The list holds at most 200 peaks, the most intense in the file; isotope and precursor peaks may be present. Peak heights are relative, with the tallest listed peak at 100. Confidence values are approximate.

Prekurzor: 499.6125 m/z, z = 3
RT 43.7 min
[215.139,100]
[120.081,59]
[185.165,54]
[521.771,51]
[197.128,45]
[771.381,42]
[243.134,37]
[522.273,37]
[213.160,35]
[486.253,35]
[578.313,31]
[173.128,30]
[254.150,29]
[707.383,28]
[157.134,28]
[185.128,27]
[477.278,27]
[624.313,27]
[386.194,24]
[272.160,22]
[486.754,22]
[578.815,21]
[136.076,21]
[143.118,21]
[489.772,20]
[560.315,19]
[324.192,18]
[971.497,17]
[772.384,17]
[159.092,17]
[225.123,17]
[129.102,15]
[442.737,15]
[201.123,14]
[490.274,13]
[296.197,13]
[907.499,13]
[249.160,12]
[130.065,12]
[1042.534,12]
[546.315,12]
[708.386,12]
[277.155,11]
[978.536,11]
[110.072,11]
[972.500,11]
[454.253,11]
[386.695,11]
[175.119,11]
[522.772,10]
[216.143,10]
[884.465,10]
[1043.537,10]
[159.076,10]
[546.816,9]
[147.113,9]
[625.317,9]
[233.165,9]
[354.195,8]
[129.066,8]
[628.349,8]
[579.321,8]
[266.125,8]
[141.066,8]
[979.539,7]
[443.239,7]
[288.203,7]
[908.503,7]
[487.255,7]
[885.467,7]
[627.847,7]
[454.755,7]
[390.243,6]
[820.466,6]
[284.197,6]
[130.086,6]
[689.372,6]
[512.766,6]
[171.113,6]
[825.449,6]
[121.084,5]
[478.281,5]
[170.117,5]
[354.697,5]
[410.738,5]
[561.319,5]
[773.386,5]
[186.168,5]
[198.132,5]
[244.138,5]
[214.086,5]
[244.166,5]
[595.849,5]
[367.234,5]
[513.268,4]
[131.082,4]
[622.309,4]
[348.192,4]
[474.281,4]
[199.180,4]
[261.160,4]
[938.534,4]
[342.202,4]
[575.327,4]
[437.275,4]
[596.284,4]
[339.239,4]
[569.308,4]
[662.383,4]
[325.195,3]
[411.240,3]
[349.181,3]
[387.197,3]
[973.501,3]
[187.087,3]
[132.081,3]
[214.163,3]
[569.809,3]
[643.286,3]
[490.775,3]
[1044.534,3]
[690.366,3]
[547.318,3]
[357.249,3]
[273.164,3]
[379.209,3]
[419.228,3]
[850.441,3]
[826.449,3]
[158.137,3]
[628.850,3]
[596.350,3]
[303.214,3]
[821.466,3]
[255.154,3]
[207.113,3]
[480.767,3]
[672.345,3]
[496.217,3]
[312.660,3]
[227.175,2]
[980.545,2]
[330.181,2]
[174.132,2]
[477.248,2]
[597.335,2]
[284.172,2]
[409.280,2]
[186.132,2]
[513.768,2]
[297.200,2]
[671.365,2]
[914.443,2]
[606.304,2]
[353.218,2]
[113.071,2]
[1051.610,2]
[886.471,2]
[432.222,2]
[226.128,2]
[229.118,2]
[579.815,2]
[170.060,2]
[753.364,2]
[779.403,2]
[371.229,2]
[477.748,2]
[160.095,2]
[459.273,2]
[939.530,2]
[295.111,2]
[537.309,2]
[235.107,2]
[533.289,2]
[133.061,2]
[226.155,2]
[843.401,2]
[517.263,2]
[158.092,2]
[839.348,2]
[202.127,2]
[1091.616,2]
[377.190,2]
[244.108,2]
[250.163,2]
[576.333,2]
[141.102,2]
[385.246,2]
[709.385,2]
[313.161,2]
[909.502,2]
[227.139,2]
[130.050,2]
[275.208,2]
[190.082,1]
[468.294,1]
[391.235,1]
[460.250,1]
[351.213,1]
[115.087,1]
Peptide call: ELVLASLFM(ox)SSRK, high
Modifications: oxidation on M9
Formula: C66H113N17O20S
Theoretical neutral mass: 1495.8069 Da
Intensity explained: 78%
Taxon: Acetivibrio thermocellus
Observed mass: 1495.816 Da
Order not shown by the fragments: E1-L2
Fragment matches: 120.08 is imm(F), 121.08 is imm(F) M+1, 129.10 is y1-H2O+, 130.09 is y1-NH3+, 131.08 is int(AS-CO), 141.07 is int(AS-H2O), 147.11 is y1+, 157.13 is int(LA-CO), 158.14 is int(LA-CO) M+1, 159.08 is int(AS), 173.13 is int(SL-CO), 174.13 is int(SL-CO) M+1, 185.13 is int(LA), 185.17 is int(LV-CO), 186.13 is int(LA) M+1, 186.17 is int(LV-CO) M+1, 201.12 is int(SL), 202.13 is int(SL) M+1, 213.16 is int(LV), 214.16 is int(LV) M+1, 215.14 is a2+, 216.14 is a2+ M+1, 225.12 is b2-H2O+, 226.13 is b2-H2O+ M+1, 233.17 is int(LF-CO), 243.13 is b2+, 244.14 is b2+ M+1, 254.15 is int(LAS-H2O), 255.15 is int(LAS-H2O) M+1, 261.16 is int(LF), 272.16 is int(LAS), 273.16 is int(LAS) M+1, 284.20 is int(VLA), 295.11 is int(FM(ox)), 303.21 is y2+, 312.66 is y5++, 313.16 is y5++ M+1, 324.19 is b3-H2O+, 325.20 is b3-H2O+ M+1, 330.18 is int(SLF-H2O), 342.20 is b3+, 348.19 is int(SLF), 354.20 is y6-CH4SO++, 354.70 is y6-CH4SO++ M+1, 371.23 is int(VLAS), 377.19 is y6-H2O++, 385.25 is int(LASL), 386.19 is y6++, 386.70 is y6++ M+1, 387.20 is y6++ M+2, 390.24 is y3+, 410.74 is y7-CH4SO++, 411.24 is y7-CH4SO++ M+1, 419.23 is int(ASLF), 437.28 is b4-H2O+, 442.74 is y7++, 443.24 is y7++ M+1, 454.25 is y8-CH4SO++, 454.76 is y8-CH4SO++ M+1, 460.25 is y4-NH3+, 477.25 is y8-H2O++, 477.28 is y4+, 477.75 is y8-H2O++ M+1, 478.28 is y4+ M+1, 486.25 is y8++, 486.75 is y8++ M+1, 487.26 is y8++ M+2, 489.77 is y9-CH4SO++, 490.27 is y9-CH4SO++ M+1, 490.78 is y9-CH4SO++ M+2, 512.77 is y9-H2O++, 513.27 is y9-H2O++ M+1, 513.77 is y9-H2O++ M+2, 521.77 is y9++, 522.27 is y9++ M+1, 522.77 is y9++ M+2, 546.32 is y10-CH4SO++, 546.82 is y10-CH4SO++ M+1, 547.32 is y10-CH4SO++ M+2, 560.32 is y5-CH4SO+, 561.32 is y5-CH4SO+ M+1, 569.31 is y10-H2O++, 569.81 is y10-H2O++ M+1, 578.31 is y10++, 578.82 is y10++ M+1, 579.32 is y10++ M+2, 595.85 is y11-CH4SO++, 596.35 is y11-CH4SO++ M+1, 606.30 is y5-H2O+, 624.31 is y5+, 625.32 is y5+ M+1, 627.85 is y11++, 628.35 is y11++ M+1, 628.85 is y11++ M+2, 707.38 is y6-CH4SO+, 708.39 is y6-CH4SO+ M+1, 709.39 is y6-CH4SO+ M+2, 753.36 is y6-H2O+, 771.38 is y6+, 772.38 is y6+ M+1, 773.39 is y6+ M+2, 820.47 is y7-CH4SO+, 821.47 is y7-CH4SO+ M+1, 884.47 is y7+, 885.47 is y7+ M+1, 886.47 is y7+ M+2, 907.50 is y8-CH4SO+, 908.50 is y8-CH4SO+ M+1, 909.50 is y8-CH4SO+ M+2, 971.50 is y8+, 972.50 is y8+ M+1, 973.50 is y8+ M+2, 978.54 is y9-CH4SO+, 979.54 is y9-CH4SO+ M+1, 980.55 is y9-CH4SO+ M+2, 1042.53 is y9+, 1043.54 is y9+ M+1, 1044.53 is y9+ M+2, 1091.62 is y10-CH4SO+

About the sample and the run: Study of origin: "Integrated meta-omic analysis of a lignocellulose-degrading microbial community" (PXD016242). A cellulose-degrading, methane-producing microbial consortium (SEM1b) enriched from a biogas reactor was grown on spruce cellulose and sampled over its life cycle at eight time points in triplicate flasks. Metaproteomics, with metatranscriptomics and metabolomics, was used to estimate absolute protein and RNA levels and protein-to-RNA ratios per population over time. Conditions of this sample: organism: SEM1b microbial consortium (Ruminiclostridium thermocellum, Coprothermobacter proteolyticus, Methanothermobacter thermautotrophicus and others); material: cells from culture; medium: spruce cellulose medium; time: 23 h. Enzymatic digestion was performed using trypsin. Fragmentation: HCD; instrument: Q Exactive.